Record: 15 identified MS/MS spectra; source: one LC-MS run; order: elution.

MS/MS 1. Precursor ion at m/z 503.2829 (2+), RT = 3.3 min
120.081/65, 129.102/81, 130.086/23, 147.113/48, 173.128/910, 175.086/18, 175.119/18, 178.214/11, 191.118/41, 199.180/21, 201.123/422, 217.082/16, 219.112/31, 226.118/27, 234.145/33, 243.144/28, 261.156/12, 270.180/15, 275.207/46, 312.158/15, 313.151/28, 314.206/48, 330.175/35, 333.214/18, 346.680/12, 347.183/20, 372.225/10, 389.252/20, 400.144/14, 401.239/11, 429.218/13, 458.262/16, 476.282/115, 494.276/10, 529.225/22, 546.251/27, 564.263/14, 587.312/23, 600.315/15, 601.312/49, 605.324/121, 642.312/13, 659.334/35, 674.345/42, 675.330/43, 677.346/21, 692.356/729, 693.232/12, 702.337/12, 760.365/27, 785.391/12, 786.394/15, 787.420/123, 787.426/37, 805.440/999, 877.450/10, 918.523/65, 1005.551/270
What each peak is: 147.113 is y1, 275.207 is y2, 389.252 is y3, 476.282 is y4, 605.324 is y5, 692.356 is y6, 346.680 is y6++, 805.440 is y7, 918.523 is y8, 201.123 is b2, 314.206 is b3, 401.239 is b4, 129.102 is y1-H2O, 130.086 is y1-NH3, 372.225 is y3-NH3, 587.312 is y5-H2O, 674.345 is y6-H2O, 675.330 is y6-NH3, 787.426 is y7-H2O, 173.128 is a2, 494.276 is prec-H2O++, 1005.551 is prec, 217.082 is internal SE, 243.144 is internal NK, 330.175 is internal SNK
Possible identities:
#1 SLLSESNKK (99%)
Error: +1.0 ppm

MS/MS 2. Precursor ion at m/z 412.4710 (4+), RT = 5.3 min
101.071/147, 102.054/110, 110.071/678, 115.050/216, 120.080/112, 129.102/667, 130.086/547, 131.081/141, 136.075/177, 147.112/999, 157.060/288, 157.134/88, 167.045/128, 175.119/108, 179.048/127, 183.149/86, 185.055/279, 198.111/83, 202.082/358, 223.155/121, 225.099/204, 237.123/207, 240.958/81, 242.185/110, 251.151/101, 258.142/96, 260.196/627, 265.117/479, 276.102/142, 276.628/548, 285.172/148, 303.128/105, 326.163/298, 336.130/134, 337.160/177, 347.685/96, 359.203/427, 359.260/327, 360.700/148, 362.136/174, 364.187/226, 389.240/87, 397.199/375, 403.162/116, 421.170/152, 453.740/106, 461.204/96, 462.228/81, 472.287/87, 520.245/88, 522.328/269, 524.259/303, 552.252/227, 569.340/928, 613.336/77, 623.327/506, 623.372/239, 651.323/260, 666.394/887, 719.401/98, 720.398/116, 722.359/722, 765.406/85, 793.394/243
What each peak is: 147.112 is y1, 389.240 is y3, 613.336 is y5, 552.252 is b4, 276.628 is b4++, 651.323 is b5, 326.163 is b5++, 722.359 is b6, 793.394 is b7, 397.199 is b7++, 453.740 is b8++, 129.102 is y1-H2O, 130.086 is y1-NH3, 258.142 is y2-H2O, 524.259 is a4, 623.327 is a5, 101.071 is imm. Q, 102.054 is imm. E, 110.071 is imm. H
Possible identities:
#1 HREEVAALQSHIEK (99%)
Error: +0.8 ppm

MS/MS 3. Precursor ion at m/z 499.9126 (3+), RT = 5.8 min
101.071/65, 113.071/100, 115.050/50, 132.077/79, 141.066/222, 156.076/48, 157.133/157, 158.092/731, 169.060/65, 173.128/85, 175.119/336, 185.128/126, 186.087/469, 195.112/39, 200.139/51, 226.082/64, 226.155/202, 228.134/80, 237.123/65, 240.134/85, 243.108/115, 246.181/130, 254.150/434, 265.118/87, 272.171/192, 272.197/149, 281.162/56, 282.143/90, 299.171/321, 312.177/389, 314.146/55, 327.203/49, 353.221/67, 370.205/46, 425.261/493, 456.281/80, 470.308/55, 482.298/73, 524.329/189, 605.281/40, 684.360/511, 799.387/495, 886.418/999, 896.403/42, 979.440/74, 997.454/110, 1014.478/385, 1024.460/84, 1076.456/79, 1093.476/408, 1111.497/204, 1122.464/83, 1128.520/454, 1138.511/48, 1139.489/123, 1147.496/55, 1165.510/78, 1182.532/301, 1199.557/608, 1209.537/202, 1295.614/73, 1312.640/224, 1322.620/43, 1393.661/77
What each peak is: 175.119 is y1, 312.177 is y2, 425.261 is y3, 524.329 is y4, 684.360 is y5, 799.387 is y6, 886.418 is y7, 1014.478 is y8, 1128.520 is y9, 1199.557 is y10, 1312.640 is y11, 186.087 is b2, 299.171 is b3, 370.205 is b4, 997.454 is y8-NH3, 1111.497 is y9-NH3, 1182.532 is y10-NH3, 1295.614 is y11-NH3, 169.060 is b2-NH3, 281.162 is b3-H2O, 282.143 is b3-NH3, 158.092 is a2, 157.133 is internal AL-CO, 185.128 is internal AL, 243.108 is internal NQ, 314.146 is internal ANQ, 101.071 is imm. Q
Possible identities:
#1 NALANQSDC(+57.02)VLHR (99%)
Error: +0.4 ppm

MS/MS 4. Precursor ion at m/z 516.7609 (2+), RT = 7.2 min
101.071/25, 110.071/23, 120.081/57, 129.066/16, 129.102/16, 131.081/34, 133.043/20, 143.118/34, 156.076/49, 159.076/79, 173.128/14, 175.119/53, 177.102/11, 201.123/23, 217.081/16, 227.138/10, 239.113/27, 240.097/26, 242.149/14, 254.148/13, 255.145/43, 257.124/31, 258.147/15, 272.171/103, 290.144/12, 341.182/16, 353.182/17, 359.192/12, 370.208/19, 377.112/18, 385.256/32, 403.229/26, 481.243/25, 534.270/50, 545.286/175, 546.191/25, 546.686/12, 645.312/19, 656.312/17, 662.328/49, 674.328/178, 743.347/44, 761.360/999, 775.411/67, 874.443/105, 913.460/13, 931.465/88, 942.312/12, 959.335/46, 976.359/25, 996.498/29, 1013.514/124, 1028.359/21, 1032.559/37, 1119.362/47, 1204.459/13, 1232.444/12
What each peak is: 175.119 is y1, 272.171 is y2, 385.256 is y3, 545.286 is y4, 674.328 is y5, 874.443 is y7, 931.465 is y8, 159.076 is b2, 359.192 is b4, 255.145 is y2-NH3, 656.312 is y5-H2O, 913.460 is y8-H2O, 254.148 is b3-H2O, 341.182 is b4-H2O, 131.081 is a2, 173.128 is internal IS-CO, 201.123 is internal IS, 217.081 is internal SE, 377.112 is internal SEC(+57.02), 133.043 is imm. C(cam)
Possible identities:
#1 TGISEC(+57.02)LPR (99%)
Error: +0.3 ppm

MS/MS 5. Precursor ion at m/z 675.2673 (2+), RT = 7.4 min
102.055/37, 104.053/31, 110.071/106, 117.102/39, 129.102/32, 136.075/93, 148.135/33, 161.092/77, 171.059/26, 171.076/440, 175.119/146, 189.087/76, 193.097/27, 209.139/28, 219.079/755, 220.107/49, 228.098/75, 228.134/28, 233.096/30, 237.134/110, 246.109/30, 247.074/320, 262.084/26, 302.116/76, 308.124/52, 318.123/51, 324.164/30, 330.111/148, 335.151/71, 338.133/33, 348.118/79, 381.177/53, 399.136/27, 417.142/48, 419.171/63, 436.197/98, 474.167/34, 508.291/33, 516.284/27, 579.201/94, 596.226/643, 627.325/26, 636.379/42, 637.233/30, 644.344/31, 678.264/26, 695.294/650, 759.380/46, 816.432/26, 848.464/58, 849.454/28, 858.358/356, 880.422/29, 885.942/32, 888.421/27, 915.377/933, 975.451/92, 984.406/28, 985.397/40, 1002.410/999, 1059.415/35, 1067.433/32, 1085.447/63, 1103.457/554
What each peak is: 175.119 is y1, 335.151 is y2, 436.197 is y3, 596.226 is y4, 695.294 is y5, 858.358 is y6, 915.377 is y7, 1002.410 is y8, 1103.457 is y9, 247.074 is b2, 348.118 is b3, 318.123 is y2-NH3, 419.171 is y3-NH3, 579.201 is y4-NH3, 678.264 is y5-NH3, 984.406 is y8-H2O, 1085.447 is y9-H2O, 330.111 is b3-H2O, 417.142 is b4-H2O, 474.167 is b5-H2O, 637.233 is b6-H2O, 219.079 is a2, 161.092 is internal TS-CO, 171.076 is internal TS-H2O, 189.087 is internal TS, 228.098 is internal TSG-H2O, 233.096 is internal MT, 246.109 is internal TSG, 262.084 is internal C(+57.02)T, 308.124 is internal SGY, 104.053 is imm. M, 136.075 is imm. Y
Possible identities:
#1 DMTSGYVC(+57.02)TC(+57.02)R (99%)
Error: -0.7 ppm

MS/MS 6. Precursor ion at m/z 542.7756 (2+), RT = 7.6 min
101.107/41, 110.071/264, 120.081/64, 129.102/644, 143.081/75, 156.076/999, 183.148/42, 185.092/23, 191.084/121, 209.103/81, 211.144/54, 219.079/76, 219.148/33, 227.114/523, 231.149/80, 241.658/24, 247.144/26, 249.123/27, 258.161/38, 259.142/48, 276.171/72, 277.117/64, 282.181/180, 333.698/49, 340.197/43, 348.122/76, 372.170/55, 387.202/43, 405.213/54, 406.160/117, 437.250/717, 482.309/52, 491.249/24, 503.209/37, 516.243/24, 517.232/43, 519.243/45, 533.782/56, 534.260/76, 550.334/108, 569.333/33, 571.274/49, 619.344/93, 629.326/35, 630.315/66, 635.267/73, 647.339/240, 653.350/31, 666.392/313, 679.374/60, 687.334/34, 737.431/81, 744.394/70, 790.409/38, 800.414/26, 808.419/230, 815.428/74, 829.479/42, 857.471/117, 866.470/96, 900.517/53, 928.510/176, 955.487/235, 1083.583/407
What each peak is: 482.309 is y4, 569.333 is y5, 666.392 is y6, 333.698 is y6++, 737.431 is y7, 866.470 is y8, 219.079 is b2, 348.122 is b3, 276.171 is y5-H2O++, 191.084 is a2, 534.260 is prec-NH3++
Possible identities:
#1 SMEAPSPPLR (90%)
Error: -1.5 ppm

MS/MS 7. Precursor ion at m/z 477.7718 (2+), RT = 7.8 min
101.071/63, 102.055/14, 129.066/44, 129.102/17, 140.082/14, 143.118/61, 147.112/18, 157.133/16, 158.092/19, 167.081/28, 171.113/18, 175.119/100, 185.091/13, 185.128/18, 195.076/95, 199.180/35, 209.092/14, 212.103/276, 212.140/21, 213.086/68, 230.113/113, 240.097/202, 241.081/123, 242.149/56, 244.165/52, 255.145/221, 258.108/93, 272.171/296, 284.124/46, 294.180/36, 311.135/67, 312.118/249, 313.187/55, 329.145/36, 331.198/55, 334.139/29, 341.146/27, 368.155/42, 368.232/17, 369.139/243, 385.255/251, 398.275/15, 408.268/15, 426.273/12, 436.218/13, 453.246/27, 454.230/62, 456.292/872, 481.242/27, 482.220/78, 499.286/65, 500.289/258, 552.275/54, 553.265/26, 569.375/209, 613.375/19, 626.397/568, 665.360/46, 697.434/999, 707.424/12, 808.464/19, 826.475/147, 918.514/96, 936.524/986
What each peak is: 175.119 is y1, 272.171 is y2, 385.255 is y3, 456.292 is y4, 569.375 is y5, 626.397 is y6, 697.434 is y7, 826.475 is y8, 258.108 is b2, 329.145 is b3, 158.092 is y1-NH3, 255.145 is y2-NH3, 368.232 is y3-NH3, 808.464 is y8-H2O, 240.097 is b2-H2O, 241.081 is b2-NH3, 311.135 is b3-H2O, 312.118 is b3-NH3, 368.155 is b4-H2O, 369.139 is b4-NH3, 481.242 is b5-H2O, 482.220 is b5-NH3, 552.275 is b6-H2O, 553.265 is b6-NH3, 665.360 is b7-H2O, 101.071 is a1, 230.113 is a2, 129.066 is internal AG, 143.118 is internal GL-CO, 157.133 is internal LA-CO, 171.113 is internal GL, 185.128 is internal LA, 242.149 is internal AGL, 313.187 is internal AGLA, 102.055 is imm. E
Possible identities:
#1 QEAGLALPR (99%)
Error: -0.4 ppm

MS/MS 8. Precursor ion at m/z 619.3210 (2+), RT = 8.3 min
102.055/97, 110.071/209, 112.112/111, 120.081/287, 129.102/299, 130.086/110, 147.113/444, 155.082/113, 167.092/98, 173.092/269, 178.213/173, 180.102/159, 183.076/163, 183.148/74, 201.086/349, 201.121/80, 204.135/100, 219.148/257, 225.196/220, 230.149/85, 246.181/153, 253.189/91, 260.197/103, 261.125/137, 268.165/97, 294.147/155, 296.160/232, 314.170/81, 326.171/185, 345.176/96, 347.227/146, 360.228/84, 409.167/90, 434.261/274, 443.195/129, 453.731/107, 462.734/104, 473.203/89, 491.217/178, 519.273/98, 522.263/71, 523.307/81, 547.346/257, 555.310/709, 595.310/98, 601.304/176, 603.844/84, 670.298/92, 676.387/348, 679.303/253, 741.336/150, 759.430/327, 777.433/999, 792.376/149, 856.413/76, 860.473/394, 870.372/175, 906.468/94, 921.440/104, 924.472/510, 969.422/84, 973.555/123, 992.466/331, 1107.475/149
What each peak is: 147.113 is y1, 246.181 is y2, 347.227 is y3, 434.261 is y4, 547.346 is y5, 676.387 is y6, 777.433 is y7, 924.472 is y8, 462.734 is y8++, 519.273 is y9++, 201.086 is b2, 314.170 is b3, 992.466 is b9, 129.102 is y1-H2O, 130.086 is y1-NH3, 759.430 is y7-H2O, 860.473 is y8-CH4SO, 906.468 is y8-H2O, 453.731 is y8-H2O++, 973.555 is y9-CH4SO, 183.076 is b2-H2O, 296.160 is b3-H2O, 443.195 is b4-H2O, 102.055 is a1, 173.092 is a2, 201.121 is internal LS, 261.125 is internal LM(+15.99), 491.217 is internal LM(+15.99)TE
Possible identities:
#1 EALM(+15.99)TELSTVK (99%)
Error: +0.2 ppm

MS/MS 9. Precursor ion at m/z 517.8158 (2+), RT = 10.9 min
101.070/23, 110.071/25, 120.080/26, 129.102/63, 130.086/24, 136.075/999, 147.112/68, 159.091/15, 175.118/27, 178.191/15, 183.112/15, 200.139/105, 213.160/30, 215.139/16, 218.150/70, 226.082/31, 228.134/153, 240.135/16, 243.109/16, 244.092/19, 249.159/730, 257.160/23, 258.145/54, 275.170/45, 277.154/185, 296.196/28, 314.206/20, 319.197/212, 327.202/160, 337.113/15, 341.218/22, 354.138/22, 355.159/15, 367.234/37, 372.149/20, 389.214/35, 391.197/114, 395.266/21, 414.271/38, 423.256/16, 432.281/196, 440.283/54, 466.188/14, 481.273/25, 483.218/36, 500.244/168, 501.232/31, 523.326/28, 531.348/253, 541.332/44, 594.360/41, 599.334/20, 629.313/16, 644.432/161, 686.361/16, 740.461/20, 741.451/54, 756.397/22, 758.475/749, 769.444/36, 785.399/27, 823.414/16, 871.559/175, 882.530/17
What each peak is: 147.112 is y1, 218.150 is y2, 319.197 is y3, 432.281 is y4, 531.348 is y5, 644.432 is y6, 758.475 is y7, 871.559 is y8, 277.154 is b2, 391.197 is b3, 129.102 is y1-H2O, 130.086 is y1-NH3, 200.139 is y2-H2O, 414.271 is y4-H2O, 314.206 is y6-NH3++, 740.461 is y7-H2O, 741.451 is y7-NH3, 249.159 is a2, 213.160 is internal IV, 215.139 is internal LT, 228.134 is internal LN, 327.202 is internal NIV, 341.218 is internal LNI, 440.283 is internal LNIV, 136.075 is imm. Y
Possible identities:
#1 YLNIVLTAK (99%)
Error: -0.1 ppm

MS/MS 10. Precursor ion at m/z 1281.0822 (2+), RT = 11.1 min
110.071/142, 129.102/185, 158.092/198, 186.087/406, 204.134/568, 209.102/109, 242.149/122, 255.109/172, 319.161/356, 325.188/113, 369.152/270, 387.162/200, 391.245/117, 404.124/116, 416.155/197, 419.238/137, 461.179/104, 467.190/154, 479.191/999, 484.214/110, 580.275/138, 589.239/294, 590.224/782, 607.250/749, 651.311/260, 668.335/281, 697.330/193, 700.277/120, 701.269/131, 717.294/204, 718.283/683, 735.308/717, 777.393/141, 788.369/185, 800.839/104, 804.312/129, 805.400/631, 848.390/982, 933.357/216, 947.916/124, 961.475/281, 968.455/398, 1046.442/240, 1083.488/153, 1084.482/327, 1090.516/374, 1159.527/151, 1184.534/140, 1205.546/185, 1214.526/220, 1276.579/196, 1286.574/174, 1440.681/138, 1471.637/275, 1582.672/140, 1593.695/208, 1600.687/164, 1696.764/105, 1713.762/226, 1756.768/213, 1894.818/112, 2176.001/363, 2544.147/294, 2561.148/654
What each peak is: 204.134 is y2, 319.161 is y3, 479.191 is y4, 607.250 is y5, 735.308 is y6, 848.390 is y7, 961.475 is y8, 1090.516 is y9, 1205.546 is y10, 1276.579 is y11, 1593.695 is y14, 1756.768 is y15, 186.087 is b2, 387.162 is b4, 484.214 is b5, 668.335 is b7, 805.400 is b8, 968.455 is b9, 1083.488 is b10, 1184.534 is b11, 1471.637 is b14, 1600.687 is b15, 800.839 is b15++, 1713.762 is b16, 129.102 is y1-H2O, 461.179 is y4-H2O, 589.239 is y5-H2O, 590.224 is y5-NH3, 717.294 is y6-H2O, 718.283 is y6-NH3, 255.109 is b3-H2O, 369.152 is b4-H2O, 467.190 is b5-NH3, 580.275 is b6-NH3, 651.311 is b7-NH3, 788.369 is b8-NH3, 1582.672 is b15-H2O, 158.092 is a2, 2561.148 is prec, 209.102 is internal AH, 242.149 is internal LQ, 325.188 is internal NPL, 404.124 is internal QC(+57.02)D, 416.155 is internal HYD, 419.238 is internal PLAH, 697.330 is internal PLAHYD, 110.071 is imm. H
Possible identities:
#1 NASNPLAHYDTTADEILQQC(+57.02)DGK (99%)
Error: -0.1 ppm

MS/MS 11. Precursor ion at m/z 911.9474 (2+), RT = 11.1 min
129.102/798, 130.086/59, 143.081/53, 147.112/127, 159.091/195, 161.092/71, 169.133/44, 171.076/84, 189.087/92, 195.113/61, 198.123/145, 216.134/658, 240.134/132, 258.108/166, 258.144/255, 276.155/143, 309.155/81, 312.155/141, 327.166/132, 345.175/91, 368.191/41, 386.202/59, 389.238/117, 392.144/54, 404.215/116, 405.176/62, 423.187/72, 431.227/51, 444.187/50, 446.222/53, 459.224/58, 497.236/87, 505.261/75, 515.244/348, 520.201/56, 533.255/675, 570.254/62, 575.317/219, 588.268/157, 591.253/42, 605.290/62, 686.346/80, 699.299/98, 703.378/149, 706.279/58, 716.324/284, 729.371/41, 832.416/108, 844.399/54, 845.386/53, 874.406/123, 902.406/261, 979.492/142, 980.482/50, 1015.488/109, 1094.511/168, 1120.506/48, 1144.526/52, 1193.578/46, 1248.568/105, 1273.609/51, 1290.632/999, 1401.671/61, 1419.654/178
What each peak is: 147.112 is y1, 276.155 is y2, 389.238 is y3, 575.317 is y4, 703.378 is y5, 832.416 is y6, 979.492 is y7, 1094.511 is y8, 1193.578 is y9, 1290.632 is y10, 189.087 is b2, 404.215 is b4, 533.255 is b5, 729.371 is b7, 844.399 is b8, 1120.506 is b10, 1248.568 is b11, 129.102 is y1-H2O, 130.086 is y1-NH3, 258.144 is y2-H2O, 686.346 is y5-NH3, 1273.609 is y10-NH3, 1401.671 is y11-H2O, 171.076 is b2-H2O, 258.108 is b3-H2O, 386.202 is b4-H2O, 515.244 is b5-H2O, 161.092 is a2, 505.261 is a5, 198.123 is internal SK-H2O, 216.134 is internal SK, 312.155 is internal PVD, 327.166 is internal SKE-H2O, 345.175 is internal SKE, 392.144 is internal DFE, 405.176 is internal FEQ, 444.187 is internal EQW, 446.222 is internal TSKE, 459.224 is internal PVDF, 520.201 is internal DFEQ, 588.268 is internal PVDFE, 591.253 is internal FEQW, 716.324 is internal PVDFEQ, 159.091 is imm. W
Possible identities:
#1 STSKEPVDFEQWIEK (99%)
Error: +1.0 ppm

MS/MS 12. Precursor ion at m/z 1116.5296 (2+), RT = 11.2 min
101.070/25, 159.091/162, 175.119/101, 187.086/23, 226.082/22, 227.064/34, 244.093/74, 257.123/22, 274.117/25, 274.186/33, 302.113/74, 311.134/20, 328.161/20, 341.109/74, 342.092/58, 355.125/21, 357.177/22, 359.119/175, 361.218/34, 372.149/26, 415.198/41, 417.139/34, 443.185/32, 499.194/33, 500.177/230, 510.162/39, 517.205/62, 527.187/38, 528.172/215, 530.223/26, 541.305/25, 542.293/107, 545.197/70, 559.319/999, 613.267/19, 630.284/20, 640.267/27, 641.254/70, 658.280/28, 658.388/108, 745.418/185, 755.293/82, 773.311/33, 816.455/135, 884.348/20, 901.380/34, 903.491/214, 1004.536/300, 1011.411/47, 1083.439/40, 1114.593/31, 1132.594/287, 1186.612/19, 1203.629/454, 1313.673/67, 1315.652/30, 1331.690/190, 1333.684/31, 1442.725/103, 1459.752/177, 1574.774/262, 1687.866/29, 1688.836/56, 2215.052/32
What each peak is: 175.119 is y1, 274.186 is y2, 361.218 is y3, 559.319 is y5, 658.388 is y6, 745.418 is y7, 816.455 is y8, 903.491 is y9, 1004.536 is y10, 1132.594 is y11, 1203.629 is y12, 1331.690 is y13, 1459.752 is y14, 1574.774 is y15, 1687.866 is y16, 244.093 is b2, 359.119 is b3, 545.197 is b4, 658.280 is b5, 773.311 is b6, 541.305 is y5-H2O, 542.293 is y5-NH3, 1114.593 is y11-H2O, 1186.612 is y12-NH3, 1313.673 is y13-H2O, 1442.725 is y14-NH3, 226.082 is b2-H2O, 227.064 is b2-NH3, 341.109 is b3-H2O, 342.092 is b3-NH3, 527.187 is b4-H2O, 528.172 is b4-NH3, 640.267 is b5-H2O, 641.254 is b5-NH3, 755.293 is b6-H2O, 884.348 is b7-NH3, 1011.411 is b8-H2O, 1083.439 is b9-NH3, 101.070 is a1, 517.205 is a4, 630.284 is a5, 257.123 is internal QQ, 274.117 is internal DW-CO, 302.113 is internal DW, 328.161 is internal QQA, 357.177 is internal LDQ, 372.149 is internal DQQ, 415.198 is internal DWL, 417.139 is internal DDW, 443.185 is internal DQQA, 530.223 is internal DDWL, 159.091 is imm. W
Possible identities:
#1 QDDWLDQQAQTSASVPTSVR (99%)
Error: -0.4 ppm

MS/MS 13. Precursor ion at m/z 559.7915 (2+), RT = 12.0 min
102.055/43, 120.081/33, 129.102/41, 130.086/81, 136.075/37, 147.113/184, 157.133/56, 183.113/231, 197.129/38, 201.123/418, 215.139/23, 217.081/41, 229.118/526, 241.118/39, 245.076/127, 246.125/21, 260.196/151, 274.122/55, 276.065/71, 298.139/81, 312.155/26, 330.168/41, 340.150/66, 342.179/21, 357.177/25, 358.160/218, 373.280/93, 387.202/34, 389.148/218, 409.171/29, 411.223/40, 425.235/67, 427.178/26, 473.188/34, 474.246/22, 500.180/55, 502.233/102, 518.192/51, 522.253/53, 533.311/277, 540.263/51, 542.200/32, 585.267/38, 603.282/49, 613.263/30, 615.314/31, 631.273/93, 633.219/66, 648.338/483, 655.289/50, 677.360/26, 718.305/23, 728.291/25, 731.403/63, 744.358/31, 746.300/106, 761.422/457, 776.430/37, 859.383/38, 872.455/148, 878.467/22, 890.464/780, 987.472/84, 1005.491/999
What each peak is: 147.113 is y1, 260.196 is y2, 373.280 is y3, 533.311 is y4, 648.338 is y5, 761.422 is y6, 890.464 is y7, 1005.491 is y8, 229.118 is b2, 358.160 is b3, 746.300 is b6, 859.383 is b7, 129.102 is y1-H2O, 130.086 is y1-NH3, 872.455 is y7-H2O, 987.472 is y8-H2O, 340.150 is b3-H2O, 728.291 is b6-H2O, 201.123 is a2, 330.168 is a3, 718.305 is a6, 217.081 is internal DE-CO, 245.076 is internal DE, 246.125 is internal C(+57.02)L-CO, 274.122 is internal C(+57.02)L, 276.065 is internal DC(+57.02), 387.202 is internal C(+57.02)LI, 389.148 is internal LDC(+57.02), 473.188 is internal DELD, 502.233 is internal LDC(+57.02)L, 518.192 is internal ELDC(+57.02), 102.055 is imm. E
Possible identities:
#1 LDELDC(+57.02)LIK (99%)
Error: -0.4 ppm

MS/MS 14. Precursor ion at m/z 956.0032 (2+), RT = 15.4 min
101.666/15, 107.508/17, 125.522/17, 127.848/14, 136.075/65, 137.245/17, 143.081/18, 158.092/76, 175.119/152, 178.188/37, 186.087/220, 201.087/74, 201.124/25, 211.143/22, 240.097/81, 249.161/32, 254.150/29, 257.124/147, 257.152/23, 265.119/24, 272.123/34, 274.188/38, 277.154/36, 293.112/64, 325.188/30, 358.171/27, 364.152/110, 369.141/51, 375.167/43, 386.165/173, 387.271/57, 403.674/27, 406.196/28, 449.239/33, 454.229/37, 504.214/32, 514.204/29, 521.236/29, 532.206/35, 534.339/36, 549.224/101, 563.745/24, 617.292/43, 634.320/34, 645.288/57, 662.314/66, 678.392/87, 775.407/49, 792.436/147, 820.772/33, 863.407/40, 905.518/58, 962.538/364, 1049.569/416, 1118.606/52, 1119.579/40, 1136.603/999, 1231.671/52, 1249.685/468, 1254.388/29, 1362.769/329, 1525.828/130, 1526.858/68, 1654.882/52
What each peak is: 175.119 is y1, 274.188 is y2, 387.271 is y3, 534.339 is y4, 678.392 is y6, 792.436 is y7, 905.518 is y8, 962.538 is y9, 1049.569 is y10, 1136.603 is y11, 1249.685 is y12, 1362.769 is y13, 1525.828 is y14, 1654.882 is y15, 186.087 is b2, 257.124 is b3, 386.165 is b4, 549.224 is b5, 662.314 is b6, 1231.671 is y12-H2O, 240.097 is b3-NH3, 369.141 is b4-NH3, 532.206 is b5-NH3, 645.288 is b6-NH3, 158.092 is a2, 358.171 is a4, 521.236 is a5, 634.320 is a6, 143.081 is internal AA, 201.087 is internal AE, 201.124 is internal LS, 249.161 is internal YL-CO, 265.119 is internal EY-CO, 272.123 is internal AAE, 277.154 is internal YL, 293.112 is internal EY, 364.152 is internal AEY, 406.196 is internal EYL, 136.075 is imm. Y
Possible identities:
#1 NAAEYLLSSGINGSFLVR (99%)
Error: +1.1 ppm

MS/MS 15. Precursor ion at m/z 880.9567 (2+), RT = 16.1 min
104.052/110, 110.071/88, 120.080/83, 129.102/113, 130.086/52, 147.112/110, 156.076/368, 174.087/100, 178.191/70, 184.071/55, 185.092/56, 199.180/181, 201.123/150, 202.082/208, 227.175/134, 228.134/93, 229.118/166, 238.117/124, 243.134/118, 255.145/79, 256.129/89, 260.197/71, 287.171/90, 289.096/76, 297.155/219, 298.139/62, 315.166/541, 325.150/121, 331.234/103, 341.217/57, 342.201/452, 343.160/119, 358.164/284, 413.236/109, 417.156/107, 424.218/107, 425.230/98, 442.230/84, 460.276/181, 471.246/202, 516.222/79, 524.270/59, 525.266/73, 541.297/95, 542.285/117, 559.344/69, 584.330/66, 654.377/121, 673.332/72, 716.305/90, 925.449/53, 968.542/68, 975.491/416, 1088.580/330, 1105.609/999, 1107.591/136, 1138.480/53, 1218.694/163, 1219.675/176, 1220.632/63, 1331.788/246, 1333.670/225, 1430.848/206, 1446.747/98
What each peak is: 147.112 is y1, 260.197 is y2, 331.234 is y3, 460.276 is y4, 559.344 is y5, 975.491 is y8, 1088.580 is y9, 1333.670 is y11, 1446.747 is y12, 202.082 is b2, 315.166 is b3, 673.332 is b6, 129.102 is y1-H2O, 130.086 is y1-NH3, 184.071 is b2-H2O, 297.155 is b3-H2O, 298.139 is b3-NH3, 525.266 is b5-NH3, 174.087 is a2, 287.171 is a3, 341.217 is internal LLN, 413.236 is internal VEAI, 417.156 is internal C(+57.02)QQ, 516.222 is internal C(+57.02)QQV, 104.052 is imm. M
Possible identities:
#1 NSLLNMIC(+57.02)QQVEAIK (99%)
Error: +1.6 ppm

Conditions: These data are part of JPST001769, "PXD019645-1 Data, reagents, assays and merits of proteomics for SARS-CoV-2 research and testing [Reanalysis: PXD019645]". Protease: trypsin. Note that the instrument was Orbitrap Fusion Lumos.